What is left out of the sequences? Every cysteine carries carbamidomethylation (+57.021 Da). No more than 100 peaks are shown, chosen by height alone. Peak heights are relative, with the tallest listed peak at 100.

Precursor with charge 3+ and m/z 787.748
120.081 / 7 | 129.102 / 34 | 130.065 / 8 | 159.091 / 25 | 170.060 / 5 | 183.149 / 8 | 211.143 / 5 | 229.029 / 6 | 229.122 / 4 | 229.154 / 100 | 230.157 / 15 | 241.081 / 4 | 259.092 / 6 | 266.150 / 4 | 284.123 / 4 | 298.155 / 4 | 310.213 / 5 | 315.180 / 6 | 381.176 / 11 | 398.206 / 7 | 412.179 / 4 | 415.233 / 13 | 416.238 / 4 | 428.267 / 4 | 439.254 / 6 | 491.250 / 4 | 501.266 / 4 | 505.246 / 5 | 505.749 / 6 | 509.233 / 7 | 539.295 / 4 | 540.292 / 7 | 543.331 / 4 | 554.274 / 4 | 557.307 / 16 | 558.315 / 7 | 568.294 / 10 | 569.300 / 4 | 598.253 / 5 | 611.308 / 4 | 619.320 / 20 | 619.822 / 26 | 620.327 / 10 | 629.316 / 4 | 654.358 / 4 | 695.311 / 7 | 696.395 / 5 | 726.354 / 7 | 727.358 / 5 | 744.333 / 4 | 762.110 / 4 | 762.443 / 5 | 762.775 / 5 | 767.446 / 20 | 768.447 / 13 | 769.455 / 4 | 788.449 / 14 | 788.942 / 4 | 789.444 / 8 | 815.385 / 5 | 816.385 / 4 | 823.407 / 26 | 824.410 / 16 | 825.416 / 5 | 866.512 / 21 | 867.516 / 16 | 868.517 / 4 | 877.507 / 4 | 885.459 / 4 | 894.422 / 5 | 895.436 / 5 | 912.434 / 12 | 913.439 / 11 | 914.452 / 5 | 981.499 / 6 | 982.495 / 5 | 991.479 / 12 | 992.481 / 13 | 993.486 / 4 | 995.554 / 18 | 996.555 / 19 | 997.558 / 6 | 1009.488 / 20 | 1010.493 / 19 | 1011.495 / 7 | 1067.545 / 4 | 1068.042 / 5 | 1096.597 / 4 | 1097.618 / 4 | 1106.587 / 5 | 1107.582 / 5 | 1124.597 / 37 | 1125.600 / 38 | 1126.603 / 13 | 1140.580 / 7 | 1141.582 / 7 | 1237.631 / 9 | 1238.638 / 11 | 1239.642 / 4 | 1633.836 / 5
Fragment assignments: 229.154 y2, 415.233 y3, 543.331 y4, 1140.580 y9, 1237.631 y10, 619.320 y10^2+, 428.267 b3, 557.307 b4, 654.358 b5, 767.446 b6, 866.512 b7, 995.554 b8, 1124.597 b9, 211.143 y2-H2O, 539.295 b4-H2O, 1106.587 b9-H2O, 1096.597 a9, 266.150 int(PPA), 284.123 int(PAD), 310.213 int(PLV), 381.176 int(PPAD), 412.179 int(PADQ), 439.254 int(EPLV), 509.233 int(PPADQ), 568.294 int(PLVEE), 629.316 int(QWKW), 695.311 int(PPADQW), 726.354 int(PADQWK), 159.091 immonium W, 230.157 y2 iso1, 416.238 y3 iso1, 558.315 b4 iso1, 569.300 int(PLVEE) iso1, 619.822 y10^2+ iso1, 620.327 y10^2+ iso2, 727.358 int(PADQWK) iso1, 768.447 b6 iso1, 769.455 b6 iso2, 867.516 b7 iso1, 868.517 b7 iso2, 996.555 b8 iso1, 997.558 b8 iso2, 1107.582 b9-H2O iso1, 1125.600 b9 iso1, 1126.603 b9 iso2, 1141.582 y9 iso1, 1238.638 y10 iso1, 1239.642 y10 iso2
Best candidate: KLWEPLVEEPPADQWKWPI
ID confidence: confident
Modifications: none
Molecular formula: C115H165N25O29
Share of listed intensity explained: 60%
Bond coverage: 11 of 18
Source protein: NADH dehydrogenase [ubiquinone] 1 alpha subcomplex subunit 5 (NDUFA5, Q16718)
Neutral mass: 2360.222 Da
Order taken from the database: K1-W3, P11-W15, P18-I19

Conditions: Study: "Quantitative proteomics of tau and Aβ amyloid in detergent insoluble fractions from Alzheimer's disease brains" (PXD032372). The sample was taken from Homo sapiens. The sample: material: frontal cortex; clinical group: Alzheimer's disease. Protease for the digest: Lys-N. Instrument: Orbitrap Eclipse; fragmentation: HCD.